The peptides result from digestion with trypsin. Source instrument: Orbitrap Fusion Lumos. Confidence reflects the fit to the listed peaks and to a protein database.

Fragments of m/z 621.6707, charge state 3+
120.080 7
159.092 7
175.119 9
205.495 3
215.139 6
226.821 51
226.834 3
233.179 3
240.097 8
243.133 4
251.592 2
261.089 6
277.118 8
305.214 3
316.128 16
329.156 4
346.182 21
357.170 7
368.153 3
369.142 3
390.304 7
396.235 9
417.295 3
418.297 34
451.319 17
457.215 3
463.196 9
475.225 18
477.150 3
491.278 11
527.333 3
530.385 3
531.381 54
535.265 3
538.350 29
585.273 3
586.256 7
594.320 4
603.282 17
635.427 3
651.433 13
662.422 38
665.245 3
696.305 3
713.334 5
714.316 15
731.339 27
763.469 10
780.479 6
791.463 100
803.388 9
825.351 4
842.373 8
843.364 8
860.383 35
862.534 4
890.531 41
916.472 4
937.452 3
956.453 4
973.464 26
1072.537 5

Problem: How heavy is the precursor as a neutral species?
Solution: 1861.990 Da, obtained as 3 × (m/z − 1.00728).

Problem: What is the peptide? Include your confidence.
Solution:
* [+304.2071]-IIMEVLEQQEGNR (99%)

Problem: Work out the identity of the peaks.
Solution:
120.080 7 n/a
159.092 7 n/a
175.119 9 y(1)+
205.495 3 n/a
215.139 6 internal LE-CO
226.821 51 n/a
226.834 3 n/a
233.179 3 n/a
240.097 8 n/a
243.133 4 internal LE
251.592 2 n/a
261.089 6 internal ME
277.118 8 n/a
305.214 3 cleaved tag
316.128 16 n/a
329.156 4 y(3)-NH3+
346.182 21 y(3)+
357.170 7 y(6)-H2O++
368.153 3 n/a
369.142 3 n/a
390.304 7 a(1)+
396.235 9 n/a
417.295 3 n/a
418.297 34 b(1)+
451.319 17 n/a
457.215 3 y(4)-H2O+
463.196 9 n/a
475.225 18 y(4)+
477.150 3 n/a
491.278 11 n/a
527.333 3 n/a
530.385 3 n/a
531.381 54 b(2)+
535.265 3 n/a
538.350 29 n/a
585.273 3 y(5)-H2O+
586.256 7 y(5)-NH3+
594.320 4 n/a
603.282 17 y(5)+
635.427 3 n/a
651.433 13 n/a
662.422 38 b(3)+
665.245 3 n/a
696.305 3 n/a
713.334 5 y(6)-H2O+
714.316 15 y(6)-NH3+
731.339 27 y(6)+
763.469 10 a(4)+
780.479 6 n/a
791.463 100 b(4)+
803.388 9 n/a
825.351 4 n/a
842.373 8 y(7)-H2O+
843.364 8 y(7)-NH3+
860.383 35 y(7)+
862.534 4 a(5)+
890.531 41 b(5)+
916.472 4 n/a
937.452 3 n/a
956.453 4 n/a
973.464 26 y(8)+
1072.537 5 y(9)+

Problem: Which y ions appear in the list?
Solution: y1, y3, y4, y5, y6, y7, y8 and y9.